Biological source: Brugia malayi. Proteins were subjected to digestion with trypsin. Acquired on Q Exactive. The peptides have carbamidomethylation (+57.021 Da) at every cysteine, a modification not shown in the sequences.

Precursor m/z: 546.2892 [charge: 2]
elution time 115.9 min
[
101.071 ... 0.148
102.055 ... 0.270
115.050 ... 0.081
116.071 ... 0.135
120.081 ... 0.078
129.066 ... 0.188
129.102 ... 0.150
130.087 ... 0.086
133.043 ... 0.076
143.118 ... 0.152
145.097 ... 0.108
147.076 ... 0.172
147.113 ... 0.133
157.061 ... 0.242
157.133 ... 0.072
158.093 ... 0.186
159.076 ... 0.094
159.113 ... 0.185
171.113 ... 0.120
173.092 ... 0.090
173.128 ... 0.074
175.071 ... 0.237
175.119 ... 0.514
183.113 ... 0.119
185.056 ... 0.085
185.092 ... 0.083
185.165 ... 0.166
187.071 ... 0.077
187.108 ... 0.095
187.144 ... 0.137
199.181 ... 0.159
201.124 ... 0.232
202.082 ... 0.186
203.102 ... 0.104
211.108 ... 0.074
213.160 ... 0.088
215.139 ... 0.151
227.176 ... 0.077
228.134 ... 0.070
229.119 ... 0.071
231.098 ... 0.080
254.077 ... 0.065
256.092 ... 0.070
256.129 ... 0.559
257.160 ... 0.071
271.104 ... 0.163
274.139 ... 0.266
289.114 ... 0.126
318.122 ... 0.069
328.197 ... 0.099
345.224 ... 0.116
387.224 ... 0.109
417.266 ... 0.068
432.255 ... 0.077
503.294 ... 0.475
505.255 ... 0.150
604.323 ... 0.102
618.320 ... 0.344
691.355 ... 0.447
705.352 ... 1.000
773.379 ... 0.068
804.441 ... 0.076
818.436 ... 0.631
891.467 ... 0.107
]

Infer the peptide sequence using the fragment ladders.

Taking the precursor at m/z 546.2892 with its charge of 2+, we get a neutral mass of 1090.564 Da.

From a start of water plus a proton (19.018), the y ions read from the C-terminal end:
y1 175.119: +156.101 = R
y3 345.224: +170.105 = possibly A + V, or G + L/I
y4 432.255: +87.031 = S
y5 503.294: +71.039 = A
y6 618.320: +115.026 = D
y7 705.352: +87.032 = S
y8 818.436: +113.084 = L/I
What remains between the final y ion and the whole peptide (MH+)? 273.14 = a stretch that the mass alone does not identify

Series: b; read from: N-terminus; start: a proton (1.007):
b2 175.071: +174.064 = maybe S + S
b3 274.139: +99.068 = V
b4 387.224: +113.085 = L/I

From these steps alone: <174.064>VLSDAS<170.105>R. L = Leu or Ile.

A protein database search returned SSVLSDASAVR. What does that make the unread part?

The gap of 174.064 is SS, calculated 174.064.
The gap of 170.105 is AV, calculated 170.106.
Total: 1090.562 Da calculated, 1090.564 Da from the precursor.

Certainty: 99%
Fragment annotation: y1 at 175.119; y3 at 345.224; y4 at 432.255; y5 at 503.294; y6 at 618.320; y7 at 705.352; y8 at 818.436; b2 at 175.071; b3 at 274.139; b4 at 387.224; y1-NH3 at 158.093; y2-NH3 at 257.160; y3-NH3 at 328.197; b2-H2O at 157.061; b3-H2O at 256.129; a2 at 147.076; int. AV-CO at 143.118; int. AS at 159.076; int. SV-CO at 159.113; int. AV at 171.113; int. LS-CO at 173.128; int. LS-H2O at 183.113; int. VL-CO at 185.165; int. DA at 187.071; int. SV at 187.108; int. LS at 201.124; int. VL at 213.160